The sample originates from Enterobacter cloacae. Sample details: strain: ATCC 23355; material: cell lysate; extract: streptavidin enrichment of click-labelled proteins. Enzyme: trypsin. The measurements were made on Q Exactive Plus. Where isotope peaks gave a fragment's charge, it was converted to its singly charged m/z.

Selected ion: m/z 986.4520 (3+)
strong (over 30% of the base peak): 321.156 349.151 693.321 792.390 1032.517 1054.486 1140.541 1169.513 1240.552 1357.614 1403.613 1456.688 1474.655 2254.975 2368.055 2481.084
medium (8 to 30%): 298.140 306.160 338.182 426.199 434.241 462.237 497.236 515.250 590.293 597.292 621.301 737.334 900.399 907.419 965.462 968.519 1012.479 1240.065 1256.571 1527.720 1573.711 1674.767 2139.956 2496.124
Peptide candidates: {"AGGYIQIDC(cam)PAHTVAYADFDVPEEYR": 0.99}
PTMs: carbamidomethylation on C9; Explained intensity: 58%; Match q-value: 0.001; From protein: Na(+)-translocating NADH-quinone reductase subunit F (nqrF, A0ABD0BVT5); Residues: 163-188; Taxon: Enterobacter cloacae; Precursor neutral mass: 2956.334 Da; Stretches of unproven order: A1-Y4, C9-H12, P22-E24, Y25-R26
Peak annotations: 321.156 is y2-17, 338.182 is y2, 349.151 is b4, 434.241 is a5, 462.237 is b5, 590.293 is b6, 693.321 is y5, 792.390 is y6, 907.419 is y7, 1054.486 is y8, 1169.513 is y9, 1240.552 is y10, 1403.613 is y11, 1474.655 is y12, 1573.711 is y13, 1674.767 is y14, 2139.956 is y18, 2254.975 is y19, 2368.055 is y20, 2496.124 is y21